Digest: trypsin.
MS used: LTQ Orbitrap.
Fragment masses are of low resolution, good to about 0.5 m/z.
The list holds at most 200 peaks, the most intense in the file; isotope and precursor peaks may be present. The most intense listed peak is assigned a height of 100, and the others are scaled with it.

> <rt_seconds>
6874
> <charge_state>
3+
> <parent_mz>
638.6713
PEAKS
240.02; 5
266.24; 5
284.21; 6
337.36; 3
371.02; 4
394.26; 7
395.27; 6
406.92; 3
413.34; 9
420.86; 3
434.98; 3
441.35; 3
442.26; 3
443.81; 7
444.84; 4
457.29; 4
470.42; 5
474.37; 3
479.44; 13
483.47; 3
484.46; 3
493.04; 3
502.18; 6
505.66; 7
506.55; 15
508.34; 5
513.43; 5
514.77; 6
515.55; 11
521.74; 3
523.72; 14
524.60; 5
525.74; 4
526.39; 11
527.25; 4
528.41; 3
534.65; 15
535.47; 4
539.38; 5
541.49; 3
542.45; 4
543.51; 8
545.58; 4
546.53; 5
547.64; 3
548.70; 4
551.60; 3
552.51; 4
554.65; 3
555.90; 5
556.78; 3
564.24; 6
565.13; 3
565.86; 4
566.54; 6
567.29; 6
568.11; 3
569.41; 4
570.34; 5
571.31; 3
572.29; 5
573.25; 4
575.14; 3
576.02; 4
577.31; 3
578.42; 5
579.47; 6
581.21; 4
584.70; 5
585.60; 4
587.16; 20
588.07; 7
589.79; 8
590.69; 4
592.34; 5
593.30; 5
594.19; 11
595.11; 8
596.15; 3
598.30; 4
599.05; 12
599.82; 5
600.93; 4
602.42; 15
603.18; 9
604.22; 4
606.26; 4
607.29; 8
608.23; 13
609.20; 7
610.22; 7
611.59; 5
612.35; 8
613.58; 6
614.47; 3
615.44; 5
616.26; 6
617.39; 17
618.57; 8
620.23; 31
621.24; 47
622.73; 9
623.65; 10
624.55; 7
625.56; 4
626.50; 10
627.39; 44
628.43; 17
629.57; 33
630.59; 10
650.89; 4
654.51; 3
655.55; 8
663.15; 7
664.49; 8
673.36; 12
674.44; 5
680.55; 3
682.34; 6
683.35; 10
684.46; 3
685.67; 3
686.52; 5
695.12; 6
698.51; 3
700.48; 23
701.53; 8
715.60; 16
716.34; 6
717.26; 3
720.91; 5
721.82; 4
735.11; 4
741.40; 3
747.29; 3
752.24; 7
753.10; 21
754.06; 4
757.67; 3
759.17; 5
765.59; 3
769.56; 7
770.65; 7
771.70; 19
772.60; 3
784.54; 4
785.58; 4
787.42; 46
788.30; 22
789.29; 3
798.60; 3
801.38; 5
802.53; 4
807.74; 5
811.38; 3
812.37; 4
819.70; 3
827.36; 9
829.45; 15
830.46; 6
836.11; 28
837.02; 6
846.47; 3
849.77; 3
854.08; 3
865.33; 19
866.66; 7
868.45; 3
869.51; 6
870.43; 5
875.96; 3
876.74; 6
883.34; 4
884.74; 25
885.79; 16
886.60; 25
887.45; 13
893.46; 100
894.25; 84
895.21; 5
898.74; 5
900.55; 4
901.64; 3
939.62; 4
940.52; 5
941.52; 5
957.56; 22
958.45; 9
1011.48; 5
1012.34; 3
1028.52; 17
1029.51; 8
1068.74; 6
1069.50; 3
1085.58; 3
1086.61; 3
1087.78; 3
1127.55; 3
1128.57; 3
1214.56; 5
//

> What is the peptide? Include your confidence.
KDETLIEQAVNFLEHK, near certain

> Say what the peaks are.
y2+ at 284.21 | y3+ at 413.34 | y4+ at 526.39 | y5+ at 673.36 | y6+ at 787.42 | y7+ at 886.60 | y9+ at 1085.58 | y9++ at 543.51 | y13++ at 771.70 | y14++ at 836.11 | y15++ at 893.46 | b6+ at 700.48 | b7+ at 829.45 | b9+ at 1028.52 | b11++ at 621.24 | b6-NH3+ at 683.35 | b11-H2O++ at 612.35 | y8++ or b8++ at 479.44 | b15++ or y15-H2O++ at 884.74 | y8+ or b8+ at 957.56 | y4+ 13C at 527.25 | y5+ 13C at 674.44 | b6-NH3+ 13C at 684.46 | b6+ 13C at 701.53 | y6+ 13C at 788.30 | b7+ 13C at 830.46 | y7+ 13C at 887.45 | b9+ 13C at 1029.51

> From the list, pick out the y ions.
y2, y3, y4, y5, y6, y7, y9, y13, y14 and y15.